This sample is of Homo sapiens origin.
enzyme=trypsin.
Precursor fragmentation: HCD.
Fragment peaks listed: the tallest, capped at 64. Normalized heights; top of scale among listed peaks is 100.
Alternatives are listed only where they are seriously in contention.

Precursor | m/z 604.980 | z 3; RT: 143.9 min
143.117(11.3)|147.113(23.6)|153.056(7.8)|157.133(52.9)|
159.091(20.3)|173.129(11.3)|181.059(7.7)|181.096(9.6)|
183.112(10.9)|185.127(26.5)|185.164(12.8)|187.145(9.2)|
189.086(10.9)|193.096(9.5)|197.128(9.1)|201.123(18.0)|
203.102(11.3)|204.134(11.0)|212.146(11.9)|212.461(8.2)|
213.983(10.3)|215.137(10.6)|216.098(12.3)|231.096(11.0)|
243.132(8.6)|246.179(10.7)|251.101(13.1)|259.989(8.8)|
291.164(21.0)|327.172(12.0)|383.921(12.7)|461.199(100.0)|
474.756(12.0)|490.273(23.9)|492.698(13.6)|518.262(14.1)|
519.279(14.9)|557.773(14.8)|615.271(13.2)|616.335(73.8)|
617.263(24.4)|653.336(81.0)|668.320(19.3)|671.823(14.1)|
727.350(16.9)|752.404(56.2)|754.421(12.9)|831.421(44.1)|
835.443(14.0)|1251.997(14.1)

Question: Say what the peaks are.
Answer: y1 147.11 | y2 204.13 | y3 291.16 | y5 519.28 | y6 616.34 | y8 831.42 | b4 490.27 | b5 653.34 | b5 2+ 327.17 | b6 752.40 | y7-NH3 727.35 | b7-H2O 835.44

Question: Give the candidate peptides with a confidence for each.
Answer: RFSVYVTESQPDLSGK 0.90